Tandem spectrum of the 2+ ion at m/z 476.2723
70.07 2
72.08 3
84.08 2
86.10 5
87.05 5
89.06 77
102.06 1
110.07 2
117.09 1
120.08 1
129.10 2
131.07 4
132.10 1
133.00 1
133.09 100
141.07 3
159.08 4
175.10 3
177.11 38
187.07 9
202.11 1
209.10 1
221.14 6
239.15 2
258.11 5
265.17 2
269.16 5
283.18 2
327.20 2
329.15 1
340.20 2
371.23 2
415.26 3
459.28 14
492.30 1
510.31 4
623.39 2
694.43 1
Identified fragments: 132.10 (y1 +L), 269.16 (y2 +H), 340.20 (y3 +A), 510.31 (y5 +GI), 623.39 (y6 +L), 694.43 (y7 +A), 187.07 (b2 +GE), 258.11 (b3 +A), 329.15 (b4 +A), 159.08 (a2), 86.10 (imm L/I), 102.06 (imm E), 110.07 (imm H)
Sequence: GEAALGIAHL
Est. probability: 0.90
Other possibilities: none found
Theoretical neutral mass: 950.5185 Da
Mass error: +12.1 ppm
Intensity explained: 13%
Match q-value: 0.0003
Stretches of unproven order: G1-E2, G6-I7

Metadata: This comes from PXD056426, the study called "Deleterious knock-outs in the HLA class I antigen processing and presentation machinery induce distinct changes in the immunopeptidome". Source species: Homo sapiens. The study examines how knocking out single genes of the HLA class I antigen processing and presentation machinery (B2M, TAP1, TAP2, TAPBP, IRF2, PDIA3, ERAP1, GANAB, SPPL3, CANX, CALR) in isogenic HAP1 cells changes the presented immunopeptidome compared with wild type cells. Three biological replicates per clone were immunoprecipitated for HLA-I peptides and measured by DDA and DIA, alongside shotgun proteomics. Experimental condition: strain: HAP1; material: cultured cells; extract: HLA class I immunopeptides (W6/32 immunoprecipitation). No enzymatic digestion preceded the measurement of these peptides. Run on Q Exactive HF, fragmented with HCD.